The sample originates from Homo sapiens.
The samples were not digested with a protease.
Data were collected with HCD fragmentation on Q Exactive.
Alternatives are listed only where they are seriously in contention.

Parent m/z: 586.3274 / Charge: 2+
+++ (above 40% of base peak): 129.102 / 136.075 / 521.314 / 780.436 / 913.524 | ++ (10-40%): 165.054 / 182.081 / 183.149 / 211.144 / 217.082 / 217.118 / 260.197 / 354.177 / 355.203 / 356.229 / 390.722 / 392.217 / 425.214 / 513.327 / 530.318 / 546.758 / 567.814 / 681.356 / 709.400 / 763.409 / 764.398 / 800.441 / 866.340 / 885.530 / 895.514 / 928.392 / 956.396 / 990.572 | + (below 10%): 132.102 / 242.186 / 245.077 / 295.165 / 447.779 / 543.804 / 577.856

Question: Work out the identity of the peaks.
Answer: [(182.081, "y1 +Y"), (295.165, "y2 +L"), (392.217, "y3 +P"), (242.186, "b2 +KL"), (356.229, "b3 +N"), (709.400, "b6 +PQQ"), (355.203, "b6(2+)"), (780.436, "b7 +A"), (390.722, "b7(2+)"), (990.572, "b9 +PL"), (763.409, "b7-NH3"), (354.177, "internal-PQQ"), (425.214, "internal-PQQA"), (136.075, "immonium Y")]

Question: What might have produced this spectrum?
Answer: {"KLNPQQAPLY": "99%"}

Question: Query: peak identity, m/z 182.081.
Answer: That's y1 at m/z 182.081, in other words the last residue (Y), charge 1+.

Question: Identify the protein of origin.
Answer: A-kinase anchor protein 13 (AKAP13, Q12802), residues 2 to 11.

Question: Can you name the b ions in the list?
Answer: b2, b3, b6, b7 and b9.